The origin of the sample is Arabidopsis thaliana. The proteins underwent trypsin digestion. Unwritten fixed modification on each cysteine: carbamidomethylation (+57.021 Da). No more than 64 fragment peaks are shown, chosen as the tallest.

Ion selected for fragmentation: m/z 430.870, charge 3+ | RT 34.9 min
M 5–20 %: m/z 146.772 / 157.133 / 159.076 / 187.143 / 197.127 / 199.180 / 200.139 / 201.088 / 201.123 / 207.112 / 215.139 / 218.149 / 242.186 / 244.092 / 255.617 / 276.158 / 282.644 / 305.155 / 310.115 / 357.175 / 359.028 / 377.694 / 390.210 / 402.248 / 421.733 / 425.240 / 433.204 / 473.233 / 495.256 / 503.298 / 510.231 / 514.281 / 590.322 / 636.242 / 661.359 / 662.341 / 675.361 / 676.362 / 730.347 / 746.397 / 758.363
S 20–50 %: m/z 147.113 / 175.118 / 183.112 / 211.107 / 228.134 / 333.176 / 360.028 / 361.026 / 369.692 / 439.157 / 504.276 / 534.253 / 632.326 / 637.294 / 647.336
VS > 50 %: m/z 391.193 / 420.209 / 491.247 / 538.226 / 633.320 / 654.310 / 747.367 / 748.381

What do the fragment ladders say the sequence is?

The precursor is at m/z 430.870, its charge is 3+, and its neutral mass is 1289.588 Da.

Starting from water plus a proton (19.018), the y series reads from the C-terminus:
y1 147.113: +128.095 = K
y2 276.158: +129.045 = E
y3 333.176: +57.018 = G
y4 420.209: +87.033 = S
y5 491.247: +71.038 = A
y6 654.310: +163.063 = Y
Remaining mass between the last y ion and MH+: 636.29 = a gap (residues unknown)

b series, read from the N-terminus, beginning at a proton (1.007):
b 310.115: +309.108 = a gap (residues unknown)
b 439.157: +129.042 = E
b 538.226: +99.069 = V
b 637.294: +99.068 = V

These steps get as far as <gap 309.108>EVVYASGEK, leaving the gaps open.

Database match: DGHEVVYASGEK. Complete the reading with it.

309.108 = DGH (calculated 309.107)
Its calculated mass is 1289.589 Da, and the precursor gives 1289.588.

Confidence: almost certain, 99%
Fragment assignments:
| m/z | ion |
|---|---|
| 147.11 | y1 |
| 276.16 | y2 |
| 333.18 | y3 |
| 420.21 | y4 |
| 491.25 | y5 |
| 654.31 | y6 |
| 310.12 | b3 |
| 439.16 | b4 |
| 538.23 | b5 |
| 637.29 | b6 |
| 473.23 | y5-H2O |
| 510.23 | a5 |